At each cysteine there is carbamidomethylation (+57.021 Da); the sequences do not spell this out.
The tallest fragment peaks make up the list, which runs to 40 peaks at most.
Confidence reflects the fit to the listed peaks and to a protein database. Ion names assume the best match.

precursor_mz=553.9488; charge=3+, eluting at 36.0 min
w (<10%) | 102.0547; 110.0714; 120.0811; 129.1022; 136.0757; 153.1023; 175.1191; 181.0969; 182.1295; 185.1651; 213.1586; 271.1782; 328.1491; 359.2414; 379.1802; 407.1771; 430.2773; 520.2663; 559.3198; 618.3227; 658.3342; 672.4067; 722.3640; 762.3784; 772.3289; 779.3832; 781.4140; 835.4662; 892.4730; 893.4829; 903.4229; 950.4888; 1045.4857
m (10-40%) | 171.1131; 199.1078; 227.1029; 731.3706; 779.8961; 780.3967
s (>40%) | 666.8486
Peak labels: 175.1191 y1 +R; 359.2414 y3 +AI; 430.2773 y4 +A; 559.3198 y5 +E; 672.4067 y6 +L; 835.4662 y7 +Y; 950.4888 y8 +D; 618.3227 y10++ +ER; 666.8486 y11++ +P; 731.3706 y12++ +E; 779.8961 y13++ +P; 520.2663 y13+++; 199.1078 b2 +TP; 328.1491 b3 +E; 271.1782 y2-NH3; 658.3342 y11-NH3++; 722.3640 y12-H2O++; 181.0969 b2-H2O; 171.1131 a2; 227.1029 int PE; 102.0547 imm E; 136.0757 imm Y; 780.3967 y13++ M+1
Possible sequences: {"TPEPERDYLEAAIR": "99%"}
Calculated monoisotopic mass: 1658.8264 Da
Mass error: -1.1 ppm
Intensity explained: 85%
Cleavages seen: 11 of 13
Cleavage: one end was not made by the enzyme
Order not fixed by the main ion series: E5-R6, A12-I13

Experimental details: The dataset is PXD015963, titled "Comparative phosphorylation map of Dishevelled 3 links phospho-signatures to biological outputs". The origin of the sample is Homo sapiens. Sample details: strain: HEK293T; material: cells, anti-FLAG immunoprecipitate (DVL3 gel band); genotype: FLAG-DVL3 overexpression; treatment: CK2α co-expression; extract: unenriched digest. The proteins had been digested by trypsin. Instrument: LTQ Orbitrap Elite; fragmentation: HCD.